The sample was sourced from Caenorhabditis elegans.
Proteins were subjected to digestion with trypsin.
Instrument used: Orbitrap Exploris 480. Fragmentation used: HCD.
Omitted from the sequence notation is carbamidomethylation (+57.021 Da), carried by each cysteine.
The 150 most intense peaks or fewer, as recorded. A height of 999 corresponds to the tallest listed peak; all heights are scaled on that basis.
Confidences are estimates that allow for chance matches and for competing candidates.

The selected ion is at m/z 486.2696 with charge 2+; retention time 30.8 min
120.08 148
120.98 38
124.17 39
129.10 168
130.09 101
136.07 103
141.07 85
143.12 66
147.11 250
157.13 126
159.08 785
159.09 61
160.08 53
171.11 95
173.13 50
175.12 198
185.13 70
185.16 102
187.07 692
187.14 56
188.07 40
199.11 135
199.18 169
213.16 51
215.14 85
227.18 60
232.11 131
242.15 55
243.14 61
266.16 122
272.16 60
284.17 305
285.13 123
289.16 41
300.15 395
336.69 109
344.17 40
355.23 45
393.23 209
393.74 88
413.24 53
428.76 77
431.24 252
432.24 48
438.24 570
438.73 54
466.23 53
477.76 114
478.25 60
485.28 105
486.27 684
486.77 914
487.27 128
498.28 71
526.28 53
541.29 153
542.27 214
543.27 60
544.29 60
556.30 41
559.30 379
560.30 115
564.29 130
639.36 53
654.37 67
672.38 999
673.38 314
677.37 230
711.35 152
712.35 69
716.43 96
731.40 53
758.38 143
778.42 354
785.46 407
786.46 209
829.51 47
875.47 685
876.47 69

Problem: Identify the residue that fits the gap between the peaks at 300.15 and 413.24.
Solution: Gap: 113.09 | Match: leucine or isoleucine (L/I) | Residue mass: 113.08

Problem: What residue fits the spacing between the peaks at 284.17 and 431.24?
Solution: Delta = 147.07; match: phenylalanine (F) (residue mass 147.07).

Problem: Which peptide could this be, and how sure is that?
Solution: DALLQFHK
ID confidence: 0.99

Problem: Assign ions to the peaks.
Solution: 147.11 -> y1, 284.17 -> y2, 431.24 -> y3, 559.30 -> y4, 672.38 -> y5, 336.69 -> y5++, 785.46 -> y6, 393.23 -> y6++, 428.76 -> y7++, 187.07 -> b2, 300.15 -> b3, 413.24 -> b4, 541.29 -> b5, 129.10 -> y1-H2O, 130.09 -> y1-NH3, 266.16 -> y2-H2O, 542.27 -> y4-NH3, 159.08 -> a2, 272.16 -> a3, 477.76 -> prec-NH3++, 157.13 -> int(AL-CO), 185.13 -> int(AL), 199.18 -> int(LL-CO), 227.18 -> int(LL), 242.15 -> int(LQ), 285.13 -> int(FH), 355.23 -> int(LLQ), 526.28 -> int(LQFH), 120.08 -> Imm-F, 160.08 -> a2 isotope, 188.07 -> b2 isotope, 393.74 -> y6++ isotope, 432.24 -> y3 isotope, 478.25 -> prec-NH3++ isotope, 543.27 -> y4-NH3 isotope, 560.30 -> y4 isotope, 673.38 -> y5 isotope, 786.46 -> y6 isotope

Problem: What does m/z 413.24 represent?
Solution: mz=413.24; ion=b4; description=the first 4 residues (DALL), charge 1+

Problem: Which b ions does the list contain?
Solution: b2, b3, b4 and b5.

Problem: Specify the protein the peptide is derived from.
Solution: Insulin-degrading enzyme (CELE_F44E7.4, O16249), residues 260 to 267; it is shared, with other genes numbering 1.